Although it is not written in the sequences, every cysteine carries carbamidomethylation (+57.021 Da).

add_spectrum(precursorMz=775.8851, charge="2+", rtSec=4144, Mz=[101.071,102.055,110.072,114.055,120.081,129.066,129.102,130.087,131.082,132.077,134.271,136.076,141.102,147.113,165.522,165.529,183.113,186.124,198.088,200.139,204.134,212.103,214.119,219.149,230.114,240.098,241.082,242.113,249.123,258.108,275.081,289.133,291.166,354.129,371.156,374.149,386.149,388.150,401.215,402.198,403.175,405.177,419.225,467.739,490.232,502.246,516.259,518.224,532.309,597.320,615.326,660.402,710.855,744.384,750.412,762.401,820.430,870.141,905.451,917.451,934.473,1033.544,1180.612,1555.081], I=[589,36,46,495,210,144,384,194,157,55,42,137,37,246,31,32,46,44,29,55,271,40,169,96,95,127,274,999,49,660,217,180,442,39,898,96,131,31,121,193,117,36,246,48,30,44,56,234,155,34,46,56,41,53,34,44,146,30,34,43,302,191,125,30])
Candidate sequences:
- (+42.01)-AQEFVNCKIQSGK - 99%
Calculated monoisotopic mass: 1549.7559 Da; Explained intensity: 83%; Residues whose order the peaks leave open: none
Fragment matches: 101.071: imm(Q), 102.055: imm(E), 114.055: b1, 120.081: imm(F), 129.102: y1-H2O, 130.087: y1-NH3, 147.113: y1, 186.124: y2-H2O, 204.134: y2, 214.119: a2, 230.114: internal-QE-CO, 240.098: internal-QE-H2O, 242.113: b2, 258.108: internal-QE, 275.081: internal-NC, 289.133: internal-CK, 291.166: y3, 354.129: b3-NH3, 371.156: b3, 374.149: internal-VNC, 401.215: y4-H2O, 402.198: y4-NH3, 403.175: internal-NCK, 405.177: internal-QEF, 419.225: y4, 467.739: y8^2+, 490.232: a4, 502.246: internal-VNCK, 516.259: internal-NCKI, 518.224: b4, 532.309: y5, 660.402: y6, 820.430: y7, 917.451: y8-NH3, 934.473: y8, 1033.544: y9, 1180.612: y10

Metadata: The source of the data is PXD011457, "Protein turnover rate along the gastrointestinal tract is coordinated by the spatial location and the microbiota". Sample from Mus musculus. Sample conditions: fraction: SAX fraction pH 11. The protein sample was treated with trypsin for digestion. Fragmentation technique: HCD.